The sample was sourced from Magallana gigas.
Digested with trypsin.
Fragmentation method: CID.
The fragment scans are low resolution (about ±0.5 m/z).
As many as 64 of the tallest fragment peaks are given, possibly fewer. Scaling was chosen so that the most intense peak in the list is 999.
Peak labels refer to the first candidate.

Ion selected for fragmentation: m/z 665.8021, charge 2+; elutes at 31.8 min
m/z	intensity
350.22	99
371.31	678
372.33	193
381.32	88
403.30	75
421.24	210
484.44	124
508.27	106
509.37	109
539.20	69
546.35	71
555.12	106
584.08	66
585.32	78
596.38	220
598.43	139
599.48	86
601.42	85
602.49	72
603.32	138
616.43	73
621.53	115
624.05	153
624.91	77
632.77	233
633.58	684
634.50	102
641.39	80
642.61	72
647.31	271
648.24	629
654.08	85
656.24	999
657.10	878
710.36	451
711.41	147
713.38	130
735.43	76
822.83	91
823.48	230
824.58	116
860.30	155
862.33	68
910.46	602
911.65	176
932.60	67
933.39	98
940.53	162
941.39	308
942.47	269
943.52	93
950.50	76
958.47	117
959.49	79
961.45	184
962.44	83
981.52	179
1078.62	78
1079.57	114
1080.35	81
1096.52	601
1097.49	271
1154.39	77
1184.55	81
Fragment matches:
350.22,b(3)
381.32,y(3)
421.24,b(4)
508.27,b(5)
509.37,y(5)
596.38,y(6)
603.32,b(6)-H2O
710.36,y(7)
711.41,y(7) M+1
735.43,b(7)
823.48,y(8)
824.58,y(8) M+1
862.33,b(9)-NH3
910.46,y(9)
911.65,y(9) M+1
933.39,b(10)-NH3
950.50,b(10)
981.52,y(10)
1078.62,y(11)-H2O
1096.52,y(11)
1184.55,b(12)
Peptide call: SM(ox)DASLNSGAFSK, 99%
Modified residues: oxidation on M2; Error: +1.9 ppm; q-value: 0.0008; Organism: Magallana gigas; Neutral mass: 1329.590 Da